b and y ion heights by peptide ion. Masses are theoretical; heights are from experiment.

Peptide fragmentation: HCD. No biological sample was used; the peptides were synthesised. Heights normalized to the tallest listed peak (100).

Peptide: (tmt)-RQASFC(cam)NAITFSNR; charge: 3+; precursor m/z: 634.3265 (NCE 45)
175.119=100 [y1]
193.639=7 [b1²⁺]
257.669=4 [b2²⁺]
289.162=6 [y2]
293.187=3 [b3²⁺]
336.703=9 [b4²⁺]
376.194=10 [y3]
386.271=14 [b1]
410.237=8 [b5²⁺]
490.253=14 [b6²⁺]
523.262=16 [y4]
547.274=33 [b7²⁺]
582.793=10 [b8²⁺]
585.367=6 [b3]
624.310=35 [y5]
672.399=8 [b4]
737.394=13 [y6]
808.431=7 [y7]
819.467=6 [b5]
922.474=4 [y8]
1082.505=4 [y9]
1093.541=8 [b7]
1164.578=4 [b8]

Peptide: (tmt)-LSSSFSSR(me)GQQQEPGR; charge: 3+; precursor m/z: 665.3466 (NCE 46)
175.119=50 [y1]
232.140=6 [y2]
329.193=100 [y3]
343.254=18 [b1]
430.286=12 [b2]
458.236=6 [y4]
517.318=16 [b3]
548.303=3 [b8²⁺]
604.350=30 [b4]
640.843=9 [b10²⁺]
704.873=6 [b11²⁺]
714.353=8 [y6]
751.419=16 [b5]
826.393=4 [y15²⁺]
838.451=8 [b6]
842.411=3 [y7]
899.433=23 [y8]
925.483=4 [b7]

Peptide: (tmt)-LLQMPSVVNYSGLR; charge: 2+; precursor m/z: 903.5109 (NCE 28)
175.119=20 [y1]
343.254=76 [b1]
345.224=4 [y3]
432.257=5 [y4]
456.338=64 [b2]
584.397=83 [b3]
595.320=4 [y5]
709.363=8 [y6]
715.437=100 [b4]
808.431=9 [y7]
812.490=2 [b5]
899.522=5 [b6]
907.500=3 [y8]
994.532=4 [y9]
998.591=11 [b7]
1091.584=100 [y10]
1097.659=9 [b8]
1211.702=7 [b9]
1222.625=36 [y11]
1350.683=31 [y12]
1374.765=5 [b10]
1461.797=3 [b11]
1463.767=31 [y13]
1631.903=4 [b13]

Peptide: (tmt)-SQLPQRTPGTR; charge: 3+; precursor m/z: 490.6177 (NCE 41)
175.119=63 [y1]
215.624=5 [y4²⁺]
317.202=17 [b1]
333.188=5 [y3]
344.198=2 [y6²⁺]
430.241=42 [y4]
445.261=100 [b2]
456.754=11 [y8²⁺]
470.282=15 [b6²⁺]
513.296=7 [y9²⁺]
520.806=5 [b7²⁺]
531.289=14 [y5]
558.345=62 [b3]
577.325=6 [y10²⁺]
597.843=8 [b9²⁺]
648.367=11 [b10²⁺]
783.456=7 [b5]
912.501=3 [y8]

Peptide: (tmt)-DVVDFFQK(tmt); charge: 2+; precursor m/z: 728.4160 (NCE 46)
345.197=100 [b1]
376.276=26 [y1]
444.266=41 [b2]
504.334=10 [y2]
543.334=18 [b3]
651.403=9 [y3]
658.361=92 [b4]
798.471=10 [y4]
805.429=16 [b5]
913.498=8 [y5]

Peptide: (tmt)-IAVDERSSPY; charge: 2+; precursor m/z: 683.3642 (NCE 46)
182.081=15 [y1]
279.134=100 [y2]
343.254=50 [b1]
414.291=49 [b2]
457.269=7 [b6²⁺]
500.785=1 [b7²⁺]
513.360=20 [b3]
544.301=1 [b8²⁺]
609.299=11 [y5]
628.387=46 [b4]
738.342=40 [y6]
757.429=8 [b5]
853.369=2 [y7]
952.437=1 [y8]
1023.474=6 [y9]

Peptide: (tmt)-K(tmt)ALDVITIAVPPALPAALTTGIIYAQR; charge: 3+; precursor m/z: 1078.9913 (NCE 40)
175.119=7 [y1]
303.178=1 [y2]
329.736=2 [b2²⁺]
374.215=3 [y3]
386.278=3 [b3²⁺]
443.792=91 [b4²⁺]
493.326=55 [b5²⁺]
537.278=4 [y4]
549.868=62 [b6²⁺]
587.428=10 [b1]
600.392=100 [b7²⁺]
650.362=4 [y5]
656.934=19 [b8²⁺]
658.465=7 [b2]
692.452=19 [b9²⁺]
763.446=1 [y6]
771.549=6 [b3]
820.468=8 [y7]
877.004=7 [y17²⁺]
886.576=42 [b4]
921.515=7 [y8]
985.645=22 [b5]
1022.563=13 [y9]
1098.729=19 [b6]
1135.647=8 [y10]
1199.776=17 [b7]
1206.684=8 [y11]
1277.721=4 [y12]
1312.860=8 [b8]
1374.774=51 [y13]
1383.898=18 [b9]
1482.966=3 [b10]
1487.858=3 [y14]
1558.895=4 [y15]
1655.948=8 [y16]
1753.001=27 [y17]
1852.069=1 [y18]

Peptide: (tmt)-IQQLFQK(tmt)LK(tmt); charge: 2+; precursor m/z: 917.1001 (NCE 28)
343.254=81 [b1]
376.276=100 [y1]
471.313=42 [b2]
489.360=44 [y2]
599.371=34 [b3]
617.918=11 [y6²⁺]
672.924=25 [b7²⁺]
681.947=11 [y7²⁺]
712.456=56 [b4]
729.466=75 [b8²⁺]
745.977=47 [y8²⁺]
846.618=22 [y3]
859.524=39 [b5]
974.676=26 [y4]
987.582=24 [b6]
1121.745=34 [y5]
1234.829=11 [y6]
1344.840=20 [b7]
1362.887=14 [y7]
1457.924=14 [b8]
1490.946=23 [y8]

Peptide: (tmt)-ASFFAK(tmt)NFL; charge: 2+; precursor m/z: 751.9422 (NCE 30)
301.207=57 [b1]
388.239=40 [b2]
535.308=40 [b3]
555.839=65 [b6²⁺]
612.861=89 [b7²⁺]
682.376=30 [b4]
686.395=100 [b8²⁺]
750.471=38 [y4]
753.413=26 [b5]
821.508=38 [y5]
968.577=26 [y6]
1115.645=14 [y7]
1202.677=38 [y8]

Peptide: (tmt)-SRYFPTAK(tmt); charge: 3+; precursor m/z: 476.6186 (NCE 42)
237.155=79 [b2²⁺]
317.202=12 [b1]
318.687=15 [b3²⁺]
323.210=11 [y4²⁺]
376.276=98 [y1]
392.221=10 [b4²⁺]
440.748=10 [b5²⁺]
447.313=100 [y2]
473.303=17 [b2]
478.276=4 [y6²⁺]
491.271=13 [b6²⁺]
548.361=82 [y3]
636.367=73 [b3]
645.413=79 [y4]
783.435=6 [b4]
792.482=7 [y5]
955.545=4 [y6]
981.536=4 [b6]

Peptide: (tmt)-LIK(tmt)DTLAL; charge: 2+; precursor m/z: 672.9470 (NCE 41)
132.102=2 [y1]
203.139=2 [y2]
343.254=29 [b1]
456.338=17 [b2]
464.815=100 [b4²⁺]
515.339=46 [b5²⁺]
571.881=25 [b6²⁺]
607.400=11 [b7²⁺]
889.556=7 [y6]
928.623=3 [b4]
1002.640=6 [y7]
1029.671=3 [b5]

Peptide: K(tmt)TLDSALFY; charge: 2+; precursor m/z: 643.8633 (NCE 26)
182.081=7 [y1]
329.150=40 [y2]
387.732=3 [b5²⁺]
423.250=47 [b6²⁺]
459.313=2 [b2]
479.792=32 [b7²⁺]
553.326=10 [b8²⁺]
572.397=5 [b3]
687.424=13 [b4]
774.456=6 [b5]
845.493=70 [b6]
958.577=100 [b7]
1105.646=3 [b8]